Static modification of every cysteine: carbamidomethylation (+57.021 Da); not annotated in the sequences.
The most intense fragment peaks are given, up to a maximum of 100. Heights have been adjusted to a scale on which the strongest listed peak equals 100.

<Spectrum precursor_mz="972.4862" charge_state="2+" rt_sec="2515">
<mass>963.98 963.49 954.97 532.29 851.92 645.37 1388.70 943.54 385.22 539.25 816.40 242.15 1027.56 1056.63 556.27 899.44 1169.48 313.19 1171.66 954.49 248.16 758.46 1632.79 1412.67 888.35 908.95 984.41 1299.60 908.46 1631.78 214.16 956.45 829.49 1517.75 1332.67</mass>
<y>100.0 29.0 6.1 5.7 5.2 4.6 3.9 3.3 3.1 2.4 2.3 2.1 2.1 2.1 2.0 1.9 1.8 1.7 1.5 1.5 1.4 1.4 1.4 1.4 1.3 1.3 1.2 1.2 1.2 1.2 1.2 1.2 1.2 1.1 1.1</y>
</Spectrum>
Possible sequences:
1) QLANEGCDINAIIFHTK (0.99)
PTMs: only the fixed ones; Elemental formula: C84H134N24O27S; Theoretical neutral mass: 1942.9571 Da; Precursor error: +0.4 ppm; Matched intensity: 93%; Neutral mass: 1942.958 Da; Order not shown by the fragments: G6-C7
Identified fragments:
| m/z | ion |
|---|---|
| 214.16 | a2 |
| 242.15 | b2 |
| 248.16 | y2 |
| 313.19 | b3 |
| 385.22 | y3 |
| 532.29 | y4 |
| 539.25 | b5-NH3 |
| 556.27 | b5 |
| 645.37 | y5 |
| 758.46 | y6 |
| 816.40 | y14^2 |
| 829.49 | y7 |
| 851.92 | y15^2 |
| 888.35 | b8 |
| 899.44 | b16^2 |
| 908.46 | y16^2 |
| 943.54 | y8 |
| 963.49 | precursor-H2O^2 |
| 963.98 | precursor-NH3^2 |
| 984.41 | b9-NH3 |
| 1056.63 | y9 |
| 1169.48 | b11-NH3 |
| 1171.66 | y10 |
| 1299.60 | b12 |
| 1388.70 | y12 |
| 1412.67 | b13 |
| 1517.75 | y13 |
| 1631.78 | y14 |
| 1632.79 | y14 isotope |

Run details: The sample: run type: standard. These are HCD spectra. The sample consists of synthetic peptides.